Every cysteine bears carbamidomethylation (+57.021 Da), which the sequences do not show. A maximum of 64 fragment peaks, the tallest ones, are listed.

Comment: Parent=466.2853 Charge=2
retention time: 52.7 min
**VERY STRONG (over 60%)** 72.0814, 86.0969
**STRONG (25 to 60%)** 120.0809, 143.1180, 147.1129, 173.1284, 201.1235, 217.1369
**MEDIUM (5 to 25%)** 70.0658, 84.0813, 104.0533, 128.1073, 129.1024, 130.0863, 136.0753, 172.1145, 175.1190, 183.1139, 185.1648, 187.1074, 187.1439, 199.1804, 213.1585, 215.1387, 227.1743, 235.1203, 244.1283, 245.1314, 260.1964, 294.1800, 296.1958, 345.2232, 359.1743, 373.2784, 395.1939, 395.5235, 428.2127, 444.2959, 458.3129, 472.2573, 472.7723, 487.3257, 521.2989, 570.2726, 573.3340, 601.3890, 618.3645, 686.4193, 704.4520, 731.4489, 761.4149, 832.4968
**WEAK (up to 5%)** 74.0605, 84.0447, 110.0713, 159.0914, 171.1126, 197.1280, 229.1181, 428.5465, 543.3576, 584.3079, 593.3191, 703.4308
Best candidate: VTLMNLLK (prob. 0.99)
Bonds covered: 7 of 7 | From protein: MoaB/Mog domain-containing protein (PSYICH_LOCUS999, A0A9P0CEH3) | Residues: 414-421
Fragment annotation: immonium V = 72.0814, immonium T = 74.0605, immonium K-NH3 = 84.0813, immonium L/I = 86.0969, immonium M = 104.0533, y1-H2O = 129.1024, y1-NH3 = 130.0863, y1 = 147.1129, a2 = 173.1284, b2-H2O = 183.1139, internal-TL-CO = 187.1439, internal-TL-H2O = 197.1280, internal-LL-CO = 199.1804, b2 = 201.1235, internal-TL = 215.1387, internal-LM-CO = 217.1369, internal-LL = 227.1743, internal-LM = 245.1314, y2 = 260.1964, b3-H2O = 296.1958, internal-LMN = 359.1743, y3 = 373.2784, internal-LMNL = 472.2573, y4 = 487.3257, y5 = 618.3645, y6 = 731.4489, y7 = 832.4968

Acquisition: Sampled organism(s): Psylliodes chrysocephalus. Cleavage enzyme: trypsin. Which instrument and fragmentation? Q Exactive and HCD.